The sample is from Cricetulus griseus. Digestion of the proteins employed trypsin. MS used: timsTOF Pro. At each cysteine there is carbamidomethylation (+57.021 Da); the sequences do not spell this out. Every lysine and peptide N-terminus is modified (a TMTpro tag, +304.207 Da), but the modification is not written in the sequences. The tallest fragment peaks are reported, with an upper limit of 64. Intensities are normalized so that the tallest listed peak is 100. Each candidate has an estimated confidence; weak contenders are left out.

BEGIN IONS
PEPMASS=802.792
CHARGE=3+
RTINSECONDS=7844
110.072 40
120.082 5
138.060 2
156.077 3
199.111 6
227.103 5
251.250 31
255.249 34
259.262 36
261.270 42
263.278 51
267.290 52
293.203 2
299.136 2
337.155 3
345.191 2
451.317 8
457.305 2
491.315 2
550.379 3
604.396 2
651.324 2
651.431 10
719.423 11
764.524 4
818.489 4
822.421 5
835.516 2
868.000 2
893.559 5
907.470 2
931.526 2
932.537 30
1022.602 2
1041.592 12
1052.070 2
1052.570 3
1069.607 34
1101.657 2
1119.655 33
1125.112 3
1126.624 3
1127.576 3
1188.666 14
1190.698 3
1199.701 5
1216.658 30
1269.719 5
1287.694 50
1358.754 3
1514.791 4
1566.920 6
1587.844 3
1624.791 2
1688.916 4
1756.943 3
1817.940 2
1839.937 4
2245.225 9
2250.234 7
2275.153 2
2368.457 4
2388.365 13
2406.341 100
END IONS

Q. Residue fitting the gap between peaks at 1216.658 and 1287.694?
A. Peak-to-peak difference 71.036; matches alanine (A), residue mass 71.037.

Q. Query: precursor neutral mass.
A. (m/z − 1.00728) × 3 = 2405.354 Da.

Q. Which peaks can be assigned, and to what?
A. 110.072 = H immonium | 120.082 = F immonium | 451.317 = y1+ | 491.315 = b2+ | 550.379 = y2+ | 604.396 = b3+ | 651.431 = y3+ | 719.423 = b4+ | 764.524 = y4+ | 818.489 = b5+ | 893.559 = y5+ | 932.537 = b6+ | 1022.602 = y6+ | 1041.592 = a7+ | 1052.570 = b7-NH3+ | 1069.607 = b7+ | 1101.657 = y7-H2O+ | 1119.655 = y7+ | 1188.666 = a8+ | 1190.698 = y8+ | 1216.658 = b8+ | 1287.694 = b9+ | 1839.937 = b14-NH3+ | 2406.341 = precursor+

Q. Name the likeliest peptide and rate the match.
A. VSLDVNHFAPEELTVK
Reliability: 99%
Close rivals: nothing close

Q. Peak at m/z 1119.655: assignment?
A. m/z: 1119.655 | Ion: y7+ | Description: the last 7 residues (PEELTVK), charge 1+

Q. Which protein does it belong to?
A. Heat shock protein beta-1 (Hspb1, A0A8C2QII0), residues 105 to 120.

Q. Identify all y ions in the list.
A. y1, y2, y3, y4, y5, y6, y7 and y8.

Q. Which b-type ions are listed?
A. b2, b3, b4, b5, b6, b7, b8 and b9.